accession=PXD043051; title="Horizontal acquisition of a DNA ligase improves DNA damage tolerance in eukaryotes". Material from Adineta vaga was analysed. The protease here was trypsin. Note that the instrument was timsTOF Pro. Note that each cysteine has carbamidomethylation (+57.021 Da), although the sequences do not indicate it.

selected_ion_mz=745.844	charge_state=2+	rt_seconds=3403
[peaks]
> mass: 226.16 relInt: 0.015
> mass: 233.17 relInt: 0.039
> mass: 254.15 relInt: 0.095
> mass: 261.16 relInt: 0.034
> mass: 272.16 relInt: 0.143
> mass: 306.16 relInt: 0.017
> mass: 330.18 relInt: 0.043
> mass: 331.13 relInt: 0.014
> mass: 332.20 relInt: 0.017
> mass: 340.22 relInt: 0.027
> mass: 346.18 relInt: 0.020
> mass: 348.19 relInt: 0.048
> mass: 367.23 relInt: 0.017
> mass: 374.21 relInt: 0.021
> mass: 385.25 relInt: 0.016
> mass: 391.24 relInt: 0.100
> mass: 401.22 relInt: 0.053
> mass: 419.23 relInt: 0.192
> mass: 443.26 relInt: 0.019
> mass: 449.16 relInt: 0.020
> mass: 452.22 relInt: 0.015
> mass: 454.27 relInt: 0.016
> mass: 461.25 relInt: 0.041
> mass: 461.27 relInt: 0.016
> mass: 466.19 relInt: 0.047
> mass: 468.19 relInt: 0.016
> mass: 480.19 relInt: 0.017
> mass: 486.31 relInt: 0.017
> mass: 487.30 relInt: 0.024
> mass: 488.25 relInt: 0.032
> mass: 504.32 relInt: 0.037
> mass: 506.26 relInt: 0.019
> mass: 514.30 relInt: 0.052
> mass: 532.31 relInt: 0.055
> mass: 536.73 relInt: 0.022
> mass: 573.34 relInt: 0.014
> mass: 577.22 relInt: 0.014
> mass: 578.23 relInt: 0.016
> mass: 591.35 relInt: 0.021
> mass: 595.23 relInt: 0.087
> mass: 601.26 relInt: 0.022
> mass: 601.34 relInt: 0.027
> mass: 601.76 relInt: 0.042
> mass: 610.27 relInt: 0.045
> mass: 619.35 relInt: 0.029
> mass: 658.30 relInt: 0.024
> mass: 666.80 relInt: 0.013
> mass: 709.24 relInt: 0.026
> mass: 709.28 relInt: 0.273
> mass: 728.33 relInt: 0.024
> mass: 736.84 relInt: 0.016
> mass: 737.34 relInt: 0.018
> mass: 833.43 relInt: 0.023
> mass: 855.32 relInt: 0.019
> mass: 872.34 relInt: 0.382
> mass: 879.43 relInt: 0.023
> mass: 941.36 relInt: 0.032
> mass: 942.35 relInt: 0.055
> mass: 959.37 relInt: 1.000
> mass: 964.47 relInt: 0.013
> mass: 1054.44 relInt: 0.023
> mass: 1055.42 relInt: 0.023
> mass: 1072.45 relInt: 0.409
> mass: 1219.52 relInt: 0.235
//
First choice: ASIFLSYNECMR (confidence 0.99)
Formula: C64H99N17O20S2 | Calculated monoisotopic mass: 1489.6694 Da | Explained intensity: 89% | Bond coverage: 9 of 11 | Neutral mass: 1489.673 Da
Annotation:
| m/z | ion |
|---|---|
| 233.17 | internal-IF-CO |
| 254.15 | b3-H2O |
| 261.16 | internal-IF |
| 272.16 | b3 |
| 306.16 | y2 |
| 330.18 | internal-SIF-H2O |
| 348.19 | internal-SIF |
| 391.24 | a4 |
| 401.22 | b4-H2O |
| 419.23 | b4 |
| 449.16 | y3-NH3 |
| 461.27 | internal-SIFL |
| 466.19 | y3 |
| 480.19 | y7 2+ |
| 504.32 | a5 |
| 514.30 | b5-H2O |
| 532.31 | b5 |
| 536.73 | y8 2+ |
| 577.22 | y4-H2O |
| 591.35 | a6 |
| 595.23 | y4 |
| 601.26 | y9-H2O 2+ |
| 601.34 | b6-H2O |
| 601.76 | y9-NH3 2+ |
| 610.27 | y9 2+ |
| 619.35 | b6 |
| 658.30 | y10-NH3 2+ |
| 666.80 | y10 2+ |
| 709.28 | y5 |
| 736.84 | p-H2O 2+ |
| 737.34 | p-H2O 2+ isotope |
| 855.32 | y6-NH3 |
| 872.34 | y6 |
| 879.43 | b8-NH3 |
| 941.36 | y7-H2O |
| 942.35 | y7-NH3 |
| 959.37 | y7 |
| 1054.44 | y8-H2O |
| 1055.42 | y8-NH3 |
| 1072.45 | y8 |
| 1219.52 | y9 |